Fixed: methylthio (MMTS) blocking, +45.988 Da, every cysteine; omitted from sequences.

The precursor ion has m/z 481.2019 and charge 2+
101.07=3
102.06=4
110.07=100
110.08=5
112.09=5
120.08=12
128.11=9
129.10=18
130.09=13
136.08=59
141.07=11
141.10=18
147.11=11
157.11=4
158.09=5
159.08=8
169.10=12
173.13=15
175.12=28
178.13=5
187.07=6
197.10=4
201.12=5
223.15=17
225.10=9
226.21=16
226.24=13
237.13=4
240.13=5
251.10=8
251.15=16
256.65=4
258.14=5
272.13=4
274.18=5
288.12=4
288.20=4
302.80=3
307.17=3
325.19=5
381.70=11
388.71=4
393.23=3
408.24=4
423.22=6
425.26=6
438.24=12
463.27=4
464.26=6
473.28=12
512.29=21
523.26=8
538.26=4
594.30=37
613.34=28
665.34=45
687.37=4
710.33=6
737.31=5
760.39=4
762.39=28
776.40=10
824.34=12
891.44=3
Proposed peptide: HSCDALNR - highly likely, 95%
Calculated mass: 960.3906 Da
Explained intensity: 24%
Protein: Pyridoxal-dependent decarboxylase domain-containing protein 1 (PDXDC1, Q6P996)
Organism: Homo sapiens
Observed mass: 960.389 Da
Matched peaks: imm H = 110.07, y1 = 175.12, y4 = 473.28, y7 = 824.34, b2 = 225.10, y6 = 737.31, imm R-17 = 112.09, y1-17 = 158.09, a2 = 197.10, y1-18 = 157.11, y2-17 = 272.13

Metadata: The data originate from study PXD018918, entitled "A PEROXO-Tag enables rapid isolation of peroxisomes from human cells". Source species: Homo sapiens. Sample conditions: strain: HEK293T; material: whole-cell lysate; extract: none (whole-cell digest); pool: Control-PEROXO and HA-PEROXO cells combined, high pH fractionated. Protease used: trypsin. Tandem mass spectra were obtained on Q Exactive HF-X.